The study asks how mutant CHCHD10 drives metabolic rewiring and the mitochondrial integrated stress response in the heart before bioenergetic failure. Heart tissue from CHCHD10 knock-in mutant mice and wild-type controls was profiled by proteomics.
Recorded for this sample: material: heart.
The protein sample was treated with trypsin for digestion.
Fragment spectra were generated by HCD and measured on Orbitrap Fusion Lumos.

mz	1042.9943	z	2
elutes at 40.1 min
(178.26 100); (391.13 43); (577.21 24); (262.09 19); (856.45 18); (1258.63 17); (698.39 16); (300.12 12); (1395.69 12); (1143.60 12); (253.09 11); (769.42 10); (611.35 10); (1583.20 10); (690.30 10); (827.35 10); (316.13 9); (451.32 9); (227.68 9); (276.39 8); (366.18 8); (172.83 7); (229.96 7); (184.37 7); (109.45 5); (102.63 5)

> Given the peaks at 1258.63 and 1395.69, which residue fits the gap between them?
Observed 137.06, residue mass 137.06, matched to histidine (H).

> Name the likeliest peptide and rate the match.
{"TC(cam)EWIHDSSLSASC(cam)K(tmtpro)": "confident, 99%"}

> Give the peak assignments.
451.32 = y1+ +K(tmtpro), 611.35 = y2+ +C(cam), 698.39 = y3+ +S, 769.42 = y4+ +A, 856.45 = y5+ +S, 1143.60 = y8+ +SSL, 1258.63 = y9+ +D, 1395.69 = y10+ +H, 262.09 = b2+ +TC(cam), 391.13 = b3+ +E, 577.21 = b4+ +W, 690.30 = b5+ +I, 827.35 = b6+ +H, 253.09 = internal HD, 316.13 = internal EW, 366.18 = internal IHD

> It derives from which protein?
Prosaposin (Psap, Q61207), residues 93 to 107.

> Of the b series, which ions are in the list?
b2, b3, b4, b5 and b6.

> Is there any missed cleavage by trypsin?
No missed cleavages.

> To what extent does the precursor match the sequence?
Calc. m/z 1042.9887, error +5.4 ppm.